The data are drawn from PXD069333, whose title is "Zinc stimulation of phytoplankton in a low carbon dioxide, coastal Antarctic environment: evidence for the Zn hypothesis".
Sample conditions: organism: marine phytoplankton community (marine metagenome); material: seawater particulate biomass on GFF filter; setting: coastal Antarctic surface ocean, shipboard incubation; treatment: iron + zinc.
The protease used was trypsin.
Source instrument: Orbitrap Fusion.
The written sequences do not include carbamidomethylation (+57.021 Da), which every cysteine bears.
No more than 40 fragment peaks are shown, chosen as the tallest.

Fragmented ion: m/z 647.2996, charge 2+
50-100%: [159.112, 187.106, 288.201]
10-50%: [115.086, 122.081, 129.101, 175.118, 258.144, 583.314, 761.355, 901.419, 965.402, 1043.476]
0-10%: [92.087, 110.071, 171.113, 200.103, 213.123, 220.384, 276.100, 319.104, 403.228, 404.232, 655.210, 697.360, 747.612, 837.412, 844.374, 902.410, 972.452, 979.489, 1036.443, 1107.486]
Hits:
- SVAAGM(+15.99)NPM(+15.99)DLR [0.99]
Chemical formula: C51H88N16O19S2 | Calculated monoisotopic mass: 1292.5853 Da | Bonds covered: 6 of 11 | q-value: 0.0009 | Order not fixed by the main ion series: S1-V2, A4-M6, N7-M9
Fragment annotation: 159.112 a2, 187.106 b2, 288.201 y2, 258.144 b3, 901.419 y8-CH4SO, 175.118 y1, 761.355 y6, 583.314 y5-CH4SO, 1107.486 y10, 972.452 y9-CH4SO, 1036.443 y9, 276.100 internal AGM(+15.99), 200.103 internal AAG, 697.360 y6-CH4SO, 319.104 internal GM(+15.99)N, 403.228 y3, 171.113 internal VA